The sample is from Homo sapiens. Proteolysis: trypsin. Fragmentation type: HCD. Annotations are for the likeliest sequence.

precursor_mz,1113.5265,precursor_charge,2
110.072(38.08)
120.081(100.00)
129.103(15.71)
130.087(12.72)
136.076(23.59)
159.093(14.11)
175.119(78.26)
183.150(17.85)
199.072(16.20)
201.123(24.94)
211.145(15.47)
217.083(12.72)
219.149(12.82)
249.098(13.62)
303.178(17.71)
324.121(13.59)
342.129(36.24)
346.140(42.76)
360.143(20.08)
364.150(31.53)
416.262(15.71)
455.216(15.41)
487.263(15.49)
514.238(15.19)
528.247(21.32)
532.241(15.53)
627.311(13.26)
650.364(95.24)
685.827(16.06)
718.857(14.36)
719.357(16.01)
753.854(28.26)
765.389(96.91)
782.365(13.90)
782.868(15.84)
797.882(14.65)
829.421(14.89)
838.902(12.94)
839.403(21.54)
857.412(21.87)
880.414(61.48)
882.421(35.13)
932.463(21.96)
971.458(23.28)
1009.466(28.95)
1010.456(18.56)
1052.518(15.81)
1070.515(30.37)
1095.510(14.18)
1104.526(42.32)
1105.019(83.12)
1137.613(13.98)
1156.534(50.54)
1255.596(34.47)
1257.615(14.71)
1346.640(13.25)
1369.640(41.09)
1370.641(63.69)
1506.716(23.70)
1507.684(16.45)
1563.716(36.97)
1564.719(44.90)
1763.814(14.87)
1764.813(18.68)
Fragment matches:
| m/z | ion |
|---|---|
| 175.119 | y1 |
| 303.178 | y2 |
| 416.262 | y3 |
| 650.364 | y5 |
| 765.389 | y6 |
| 880.414 | y7 |
| 1009.466 | y8 |
| 1156.534 | y9 |
| 1255.596 | y10 |
| 1369.640 | y11 |
| 1506.716 | y12 |
| 753.854 | y12^2+ |
| 1563.716 | y13 |
| 782.365 | y13^2+ |
| 838.902 | y14^2+ |
| 1763.814 | y15 |
| 882.421 | y15^2+ |
| 217.083 | b2 |
| 364.150 | b3 |
| 857.412 | b8 |
| 971.458 | b9 |
| 1070.515 | b10 |
| 1346.640 | b12 |
| 199.072 | b2-H2O |
| 346.140 | b3-H2O |
| 532.241 | b5-H2O |
| 839.403 | b8-H2O |
| 1052.518 | b10-H2O |
| 829.421 | a8 |
| 1104.526 | precursor-H2O^2+ |
| 1105.019 | precursor-NH3^2+ |
| 201.123 | int SL |
| 110.072 | Imm-H |
| 120.081 | Imm-F |
| 782.868 | y13^2+ 13C |
| 1370.641 | y11 13C |
| 1564.719 | y13 13C |
| 1764.813 | y15 13C |
Proposed sequence: ESFVSLGHNVFEN(deam)DSFLQR
Assignment confidence: very strong, 99%
Theoretical neutral mass: 2225.0389 Da | Intensity explained: 76% | Cleavages seen: 16 of 18 | Protein: UDP-glucuronosyltransferase 1A1 (UGT1A1, P22309) | Residues: 90-108 | Observed mass: 2225.038 Da | Order not shown by the fragments: E1-S2, S15-F16